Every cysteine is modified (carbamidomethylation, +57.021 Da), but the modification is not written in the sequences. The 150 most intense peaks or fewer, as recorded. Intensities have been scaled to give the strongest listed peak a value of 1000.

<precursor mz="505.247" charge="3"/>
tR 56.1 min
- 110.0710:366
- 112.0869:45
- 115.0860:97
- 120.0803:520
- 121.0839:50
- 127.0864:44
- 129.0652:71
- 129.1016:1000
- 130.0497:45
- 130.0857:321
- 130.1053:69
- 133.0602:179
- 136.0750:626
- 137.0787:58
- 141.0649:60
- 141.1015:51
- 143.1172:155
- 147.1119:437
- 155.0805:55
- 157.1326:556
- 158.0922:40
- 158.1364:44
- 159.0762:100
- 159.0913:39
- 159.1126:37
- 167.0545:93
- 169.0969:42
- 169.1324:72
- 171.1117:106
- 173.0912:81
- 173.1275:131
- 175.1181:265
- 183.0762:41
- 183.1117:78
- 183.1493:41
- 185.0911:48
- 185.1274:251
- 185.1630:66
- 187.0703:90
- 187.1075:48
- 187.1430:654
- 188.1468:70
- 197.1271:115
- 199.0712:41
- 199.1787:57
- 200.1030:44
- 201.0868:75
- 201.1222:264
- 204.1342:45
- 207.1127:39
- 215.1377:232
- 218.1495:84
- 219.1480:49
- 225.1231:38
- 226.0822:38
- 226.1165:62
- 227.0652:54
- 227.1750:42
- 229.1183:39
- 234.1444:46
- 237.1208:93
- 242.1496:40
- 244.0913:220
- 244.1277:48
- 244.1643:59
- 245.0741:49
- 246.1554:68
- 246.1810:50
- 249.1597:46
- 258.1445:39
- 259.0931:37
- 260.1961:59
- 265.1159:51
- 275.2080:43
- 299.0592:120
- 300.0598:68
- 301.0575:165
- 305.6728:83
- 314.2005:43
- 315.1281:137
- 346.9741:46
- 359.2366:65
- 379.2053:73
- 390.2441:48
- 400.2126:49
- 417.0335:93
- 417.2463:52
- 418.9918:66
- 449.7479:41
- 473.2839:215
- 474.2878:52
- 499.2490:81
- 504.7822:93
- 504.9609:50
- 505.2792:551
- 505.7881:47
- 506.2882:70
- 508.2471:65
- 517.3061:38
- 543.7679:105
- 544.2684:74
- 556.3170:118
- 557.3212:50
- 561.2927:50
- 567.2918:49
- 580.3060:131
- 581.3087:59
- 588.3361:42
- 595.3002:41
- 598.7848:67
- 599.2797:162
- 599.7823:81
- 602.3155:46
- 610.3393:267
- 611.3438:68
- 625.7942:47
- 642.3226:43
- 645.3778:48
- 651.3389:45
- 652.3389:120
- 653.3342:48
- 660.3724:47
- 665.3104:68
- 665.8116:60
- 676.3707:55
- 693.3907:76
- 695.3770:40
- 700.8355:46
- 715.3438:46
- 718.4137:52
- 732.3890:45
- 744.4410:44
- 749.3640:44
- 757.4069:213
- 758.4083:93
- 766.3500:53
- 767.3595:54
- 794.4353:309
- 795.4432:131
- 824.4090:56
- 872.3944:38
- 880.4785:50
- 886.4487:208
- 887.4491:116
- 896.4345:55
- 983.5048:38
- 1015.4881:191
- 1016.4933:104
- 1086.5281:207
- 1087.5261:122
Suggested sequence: LADQAEEFHNLAR - 90%
Mods: none
Theoretical neutral mass: 1512.7321 Da
Explained intensity: 32%
Bonds covered: 10 of 12
Observed mass: 1512.719 Da
Order taken from the database: L1-A2, D3-Q4
Fragment ions: 110.0710 -> imm H; 112.0869 -> imm R-17; 120.0803 -> imm F; 121.0839 -> imm F+i; 157.1326 -> a2; 158.0922 -> y1-17; 158.1364 -> a2+i; 175.1181 -> y1; 185.1274 -> b2; 246.1554 -> y2; 305.6728 -> y5^2; 315.1281 -> internal ADQ; 359.2366 -> y3; 379.2053 -> y6^2; 473.2839 -> y4; 474.2878 -> y4+i; 499.2490 -> b5; 508.2471 -> y8^2; 543.7679 -> y9^2; 544.2684 -> y9^2+i; 599.2797 -> y10-17^2; 599.7823 -> y10-17^2+i; 610.3393 -> y5; 611.3438 -> y5+i; 625.7942 -> b11-18^2; 665.3104 -> y11^2; 665.8116 -> y11^2+i; 757.4069 -> y6; 758.4083 -> y6+i; 886.4487 -> y7; 887.4491 -> y7+i; 1015.4881 -> y8; 1016.4933 -> y8+i; 1086.5281 -> y9; 1087.5261 -> y9+i

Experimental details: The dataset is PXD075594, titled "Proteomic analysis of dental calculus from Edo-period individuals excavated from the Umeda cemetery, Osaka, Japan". Palaeoproteomic analysis of dental calculus from premodern commoners buried in an urban cemetery, used to identify dietary proteins and assess the accessibility of food items. Calculus from each individual was extracted separately, and EDTA and pellet fractions were analysed by LC-MS/MS alongside bone collagen stable isotope analysis. Conditions of this sample: organism: Homo sapiens; material: dental calculus (archaeological). Digestion enzyme: trypsin. MS instrument: Q Exactive Plus | fragmentation: HCD.